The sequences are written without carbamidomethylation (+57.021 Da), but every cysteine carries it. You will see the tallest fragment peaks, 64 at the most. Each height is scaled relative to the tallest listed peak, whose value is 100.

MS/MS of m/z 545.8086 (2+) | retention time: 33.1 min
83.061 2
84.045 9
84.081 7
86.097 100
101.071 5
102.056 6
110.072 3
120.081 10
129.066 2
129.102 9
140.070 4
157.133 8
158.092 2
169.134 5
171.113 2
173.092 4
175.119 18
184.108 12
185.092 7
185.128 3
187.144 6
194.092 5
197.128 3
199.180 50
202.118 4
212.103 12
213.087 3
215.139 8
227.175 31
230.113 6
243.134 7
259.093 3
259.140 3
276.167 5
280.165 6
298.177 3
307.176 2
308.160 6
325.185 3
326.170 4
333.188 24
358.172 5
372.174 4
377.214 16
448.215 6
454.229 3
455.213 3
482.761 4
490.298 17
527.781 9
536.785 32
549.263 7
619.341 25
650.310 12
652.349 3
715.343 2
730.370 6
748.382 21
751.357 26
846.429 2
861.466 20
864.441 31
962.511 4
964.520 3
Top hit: LIITTTN[+0.9840]GTR (prob. 99%)
Monoisotopic mass: 1089.6030 Da | Precursor error: -0.3 ppm | Explained intensity: 50% | Precursor neutral mass: 1089.603 Da | Order not shown by the fragments: none
Peak labels:
86.097 immonium L/I
158.092 y1-NH3
175.119 y1
187.144 internal-IT-CO
197.128 internal-IT-H2O
199.180 a2
215.139 internal-IT
227.175 b2
259.140 y2-NH3
276.167 y2
333.188 y3
448.215 y4
549.263 y5
650.310 y6
751.357 y7
846.429 y8-H2O
864.441 y8

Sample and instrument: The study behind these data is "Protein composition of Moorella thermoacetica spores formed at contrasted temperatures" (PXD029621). Organism of origin: Moorella thermoacetica ATCC 39073. Sample conditions: strain: ATCC 39073; material: spores; treatment: sporulation at 55 °C; medium: meat liver agar; extract: total spore protein extract. Enzyme used for proteolysis: trypsin. MS instrument: Exactive Plus | fragmentation: HCD.